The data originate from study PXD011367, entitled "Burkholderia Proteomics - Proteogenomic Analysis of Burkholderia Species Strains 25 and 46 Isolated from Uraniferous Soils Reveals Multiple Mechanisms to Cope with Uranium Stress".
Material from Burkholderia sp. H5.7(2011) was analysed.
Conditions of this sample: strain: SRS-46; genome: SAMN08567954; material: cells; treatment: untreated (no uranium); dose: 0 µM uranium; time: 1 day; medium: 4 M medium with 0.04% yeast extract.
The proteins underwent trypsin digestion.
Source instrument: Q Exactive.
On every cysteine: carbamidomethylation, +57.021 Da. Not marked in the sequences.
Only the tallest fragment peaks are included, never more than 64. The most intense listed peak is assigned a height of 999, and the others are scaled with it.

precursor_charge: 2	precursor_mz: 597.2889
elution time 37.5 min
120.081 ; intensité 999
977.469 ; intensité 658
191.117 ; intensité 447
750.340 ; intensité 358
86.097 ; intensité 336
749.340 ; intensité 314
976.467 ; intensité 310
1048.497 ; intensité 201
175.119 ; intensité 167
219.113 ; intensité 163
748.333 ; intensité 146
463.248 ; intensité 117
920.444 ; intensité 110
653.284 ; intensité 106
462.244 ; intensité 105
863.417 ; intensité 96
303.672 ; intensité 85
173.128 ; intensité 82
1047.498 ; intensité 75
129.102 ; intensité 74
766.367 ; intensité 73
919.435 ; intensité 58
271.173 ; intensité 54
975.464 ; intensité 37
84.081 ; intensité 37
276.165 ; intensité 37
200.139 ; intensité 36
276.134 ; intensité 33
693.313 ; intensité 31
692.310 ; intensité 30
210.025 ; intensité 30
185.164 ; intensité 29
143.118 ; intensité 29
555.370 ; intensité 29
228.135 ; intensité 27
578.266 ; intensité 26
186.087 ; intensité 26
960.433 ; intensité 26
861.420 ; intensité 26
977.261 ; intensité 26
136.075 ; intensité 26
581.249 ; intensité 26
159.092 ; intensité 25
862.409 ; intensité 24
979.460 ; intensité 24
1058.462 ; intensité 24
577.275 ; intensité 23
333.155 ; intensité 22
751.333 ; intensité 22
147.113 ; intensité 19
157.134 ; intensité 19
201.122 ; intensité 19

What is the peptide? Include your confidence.
- FAGGLGNDWTR 99%

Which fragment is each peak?
175.119 is y1+; 276.165 is y2+; 462.244 is y3+; 577.275 is y4+; 748.333 is y6+; 861.420 is y7+; 975.464 is y9+; 219.113 is b2+; 276.134 is b3+; 333.155 is b4+; 191.117 is a2+; 186.087 is int AGG; 228.135 is int GGL; 86.097 is imm L/I; 120.081 is imm F; 159.092 is imm W

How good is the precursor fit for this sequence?
Calculated m/z: 597.2885; error: +0.6 ppm.

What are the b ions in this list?
b2, b3 and b4.